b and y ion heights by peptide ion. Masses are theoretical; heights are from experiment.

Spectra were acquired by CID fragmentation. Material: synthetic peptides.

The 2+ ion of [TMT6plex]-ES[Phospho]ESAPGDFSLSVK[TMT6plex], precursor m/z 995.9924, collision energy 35
[359.21,9] = b1
[376.28,44] = y1
[475.34,10] = y2
[526.21,6] = b2
[562.38,15] = y3
[589.83,2] = y9++
[625.35,3] = y10++
[655.25,12] = b3
[675.46,12] = y4
[733.39,7] = y12++
[742.29,10] = b4
[762.49,14] = y5
[813.32,19] = b5
[816.89,9] = y13++
[909.56,73] = y6
[910.38,40] = b6
[967.40,27] = b7
[1024.59,13] = y7
[1081.61,8] = y8
[1082.42,28] = b8
[1178.66,100] = y9
[1229.49,9] = b9
[1249.70,20] = y10
[1316.52,4] = b10
[1336.73,18] = y11
[1429.61,4] = b11
[1465.77,10] = y12
[1516.64,4] = b12
[1615.71,6] = b13
[1632.77,3] = y13

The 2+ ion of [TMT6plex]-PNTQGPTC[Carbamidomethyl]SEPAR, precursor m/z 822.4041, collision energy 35
[327.22,2] = b1
[343.21,44] = y3
[441.27,18] = b2
[459.21,2] = y8++
[472.25,4] = y4
[542.31,17] = b3
[559.28,14] = y5
[670.37,43] = b4
[719.31,6] = y6
[727.39,27] = b5
[917.41,23] = y8
[925.49,9] = b7
[974.44,57] = y9
[1085.52,20] = b8
[1102.49,21] = y10
[1172.56,9] = b9
[1203.54,15] = y11
[1301.60,100] = b10
[1317.59,7] = y12
[1398.65,3] = b11
[1469.69,20] = b12

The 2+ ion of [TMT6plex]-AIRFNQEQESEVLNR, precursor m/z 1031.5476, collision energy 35
[301.21,4] = b1
[402.25,7] = y3
[414.29,11] = b2
[423.72,2] = y7++
[501.31,43] = y4
[570.39,13] = b3
[608.84,7] = b8++
[630.36,7] = y5
[673.36,17] = b9++
[716.87,11] = b10++
[717.39,100] = y6
[781.39,61] = b11++
[831.50,91] = b5
[846.43,22] = y7
[881.45,13] = y14++
[887.47,26] = b13++
[944.49,78] = b14++
[959.56,17] = b6
[974.49,63] = y8
[1088.60,72] = b7
[1103.53,11] = y9
[1216.66,13] = b8
[1231.59,9] = y10
[1345.63,98] = y11
[1432.74,7] = b10
[1492.70,22] = y12
[1561.78,72] = b11
[1660.85,24] = b12
[1773.93,13] = b13
[1887.98,54] = b14

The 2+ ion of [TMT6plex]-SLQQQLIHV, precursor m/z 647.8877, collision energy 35
[255.15,29] = y2
[368.23,6] = y3
[430.29,4] = b2
[481.31,2] = y4
[558.34,12] = b3
[589.35,76] = b8++
[609.37,4] = y5
[686.40,4] = b4
[737.43,2] = y6
[814.46,15] = b5
[927.55,36] = b6
[978.57,1] = y8
[1040.63,100] = b7

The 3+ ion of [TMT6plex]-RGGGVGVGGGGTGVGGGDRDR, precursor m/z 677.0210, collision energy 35
[223.63,15] = y3++
[290.15,4] = y2
[366.67,5] = y7++
[386.27,9] = b1
[406.75,4] = b7++
[416.21,4] = y8++
[435.26,4] = b8++
[444.72,4] = y9++
[446.25,4] = y3
[463.77,4] = b9++
[492.28,2] = b10++
[495.24,2] = y10++
[520.79,5] = b11++
[552.26,2] = y12++
[557.34,9] = b4
[561.27,2] = y4
[571.32,9] = b12++
[580.77,7] = y13++
[599.83,20] = b13++
[609.28,9] = y14++
[618.30,4] = y5
[649.36,27] = b14++
[656.40,25] = b5
[658.82,36] = y15++
[706.38,2] = b16++
[713.43,4] = b6
[732.34,2] = y7
[792.41,44] = b18++
[793.89,2] = y19++
[812.49,4] = b7
[822.40,25] = y20++
[831.41,2] = y8
[869.52,2] = b8
[870.46,11] = b19++
[888.43,4] = y9
[926.54,2] = b9
[927.97,100] = b20++
[983.56,4] = b10
[1040.58,2] = b11
[1198.65,2] = b13
[1583.81,11] = b18

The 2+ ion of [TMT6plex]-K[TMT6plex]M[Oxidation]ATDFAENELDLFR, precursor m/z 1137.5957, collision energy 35
[435.27,29] = y3
[587.43,14] = b1
[906.55,29] = b4
[1021.58,43] = b5
[1253.62,100] = y10
[1368.72,14] = b8
[1839.92,14] = b12

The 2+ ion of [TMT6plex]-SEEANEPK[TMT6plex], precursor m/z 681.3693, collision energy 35
[317.20,6] = b1
[376.28,8] = y1
[446.24,15] = b2
[473.33,100] = y2
[575.29,25] = b3
[602.37,6] = y3
[646.32,11] = b4
[716.41,10] = y4
[760.37,20] = b5
[787.45,24] = y5
[889.41,81] = b6
[916.49,13] = y6
[986.46,3] = b7
[1045.54,5] = y7

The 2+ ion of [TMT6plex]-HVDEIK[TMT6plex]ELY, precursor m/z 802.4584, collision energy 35
[367.23,18] = b1
[466.30,12] = b2
[512.30,1] = y6++
[569.81,1] = y7++
[581.32,65] = b3
[590.86,21] = b6++
[619.35,2] = y8++
[655.38,93] = b7++
[710.37,15] = b4
[711.92,100] = b8++
[781.47,17] = y4
[823.45,7] = b5
[894.55,14] = y5
[1023.59,58] = y6
[1138.62,26] = y7
[1237.69,26] = y8

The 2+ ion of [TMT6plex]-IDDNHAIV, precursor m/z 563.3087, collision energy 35
[231.17,1] = y2
[412.71,48] = b5++
[439.27,7] = y4
[448.23,100] = b6++
[458.28,3] = b2
[504.77,94] = b7++
[553.31,3] = y5
[573.31,8] = b3
[668.34,1] = y6
[687.35,4] = b4
[824.41,4] = b5
[895.45,3] = b6

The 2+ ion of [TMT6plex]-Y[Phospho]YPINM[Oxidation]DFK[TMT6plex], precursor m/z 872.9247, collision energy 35
[376.28,22] = y1
[393.21,2] = y4++
[473.20,25] = b1
[523.34,100] = y2
[636.26,36] = b2
[636.83,8] = y8++
[638.37,8] = y3
[733.32,2] = b3
[785.41,7] = y4
[846.40,36] = b4
[899.45,22] = y5
[960.44,11] = b5
[1012.53,1] = y6
[1107.48,3] = b6
[1109.59,32] = y7
[1222.51,51] = b7
[1272.65,11] = y8
[1369.57,7] = b8

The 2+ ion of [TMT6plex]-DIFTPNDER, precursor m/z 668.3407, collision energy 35
[304.16,64] = y2
[345.20,14] = b1
[458.28,10] = b2
[605.35,14] = b3
[630.28,7] = y5
[706.40,23] = b4
[731.33,4] = y6
[878.40,12] = y7
[917.49,3] = b6
[991.48,11] = y8
[1032.52,100] = b7
[1161.56,9] = b8

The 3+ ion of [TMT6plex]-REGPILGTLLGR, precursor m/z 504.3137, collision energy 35
[173.12,1] = y3++
[175.12,9] = y1
[193.64,5] = b1++
[229.66,2] = y4++
[232.14,5] = y2
[258.16,10] = b2++
[286.67,13] = b3++
[335.20,12] = b4++
[345.22,21] = y3
[386.27,3] = b1
[391.74,37] = b5++
[448.28,26] = b6++
[458.31,20] = y4
[470.30,2] = y9++
[476.79,24] = b7++
[515.31,2] = b2
[527.32,33] = b8++
[559.36,19] = y5
[572.34,3] = b3
[583.86,52] = b9++
[616.38,100] = y6
[640.40,54] = b10++
[669.39,63] = b4
[729.46,41] = y7
[782.47,10] = b5
[842.55,4] = y8
[895.56,2] = b6
[939.60,5] = y9
[952.58,1] = b7
[996.62,6] = y10
[1053.63,2] = b8
[1125.66,1] = y11
[1166.71,2] = b9

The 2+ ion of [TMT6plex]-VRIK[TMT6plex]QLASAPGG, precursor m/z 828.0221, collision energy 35
[301.15,2] = y4
[485.34,1] = b2
[598.92,12] = b6++
[634.43,20] = b7++
[663.91,9] = y11++
[677.95,59] = b8++
[713.47,100] = b9++
[762.00,10] = b10++
[790.51,8] = b11++
[955.68,1] = b4
[1057.62,2] = y9
[1083.74,1] = b5
[1170.70,1] = y10
[1196.82,2] = b6
[1267.86,4] = b7
[1326.81,1] = y11
[1354.89,2] = b8
[1425.93,14] = b9